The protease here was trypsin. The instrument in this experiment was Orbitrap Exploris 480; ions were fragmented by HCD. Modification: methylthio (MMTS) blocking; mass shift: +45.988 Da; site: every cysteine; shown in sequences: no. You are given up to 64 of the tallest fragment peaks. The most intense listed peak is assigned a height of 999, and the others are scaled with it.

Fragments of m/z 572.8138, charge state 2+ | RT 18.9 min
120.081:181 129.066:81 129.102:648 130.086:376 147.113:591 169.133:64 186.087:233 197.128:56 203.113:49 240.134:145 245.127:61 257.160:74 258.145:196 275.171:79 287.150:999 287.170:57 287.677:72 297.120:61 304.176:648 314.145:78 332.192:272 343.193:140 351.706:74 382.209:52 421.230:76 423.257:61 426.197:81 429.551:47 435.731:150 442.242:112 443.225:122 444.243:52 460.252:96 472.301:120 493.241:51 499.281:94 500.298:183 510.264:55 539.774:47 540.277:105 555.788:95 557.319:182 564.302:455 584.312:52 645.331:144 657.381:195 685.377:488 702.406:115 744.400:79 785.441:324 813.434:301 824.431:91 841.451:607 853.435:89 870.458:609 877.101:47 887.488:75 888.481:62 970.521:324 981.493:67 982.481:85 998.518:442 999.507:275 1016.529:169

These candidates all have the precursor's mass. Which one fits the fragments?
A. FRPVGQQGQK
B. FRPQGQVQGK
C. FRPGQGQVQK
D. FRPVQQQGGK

The answer is A, FRPVGQQGQK.

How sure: almost certain
Peak annotations:
y1	147.113
y2	275.171
y3	332.192
y4	460.252
y6	645.331
y7	744.400
y8	841.451
y8^2	421.230
y9^2	499.281
b2	304.176
b4	500.298
b5	557.319
b6	685.377
b6^2	343.193
b7	813.434
b8	870.458
b8^2	435.731
b9	998.518
y1-H2O	129.102
y1-NH3	130.086
y2-H2O	257.160
y2-NH3	258.145
y4-H2O	442.242
y4-NH3	443.225
y8-NH3	824.431
b2-NH3	287.150
b8-NH3	853.435
b9-NH3	981.493
a4	472.301
a6	657.381
a7	785.441
a9	970.521
p-NH3^2	564.302
int. PV-CO	169.133
int. GQ	186.087
int. PV	197.128
int. GQQ	314.145
int. PVGQ	382.209
int. PVGQQ	510.264
immonium F	120.081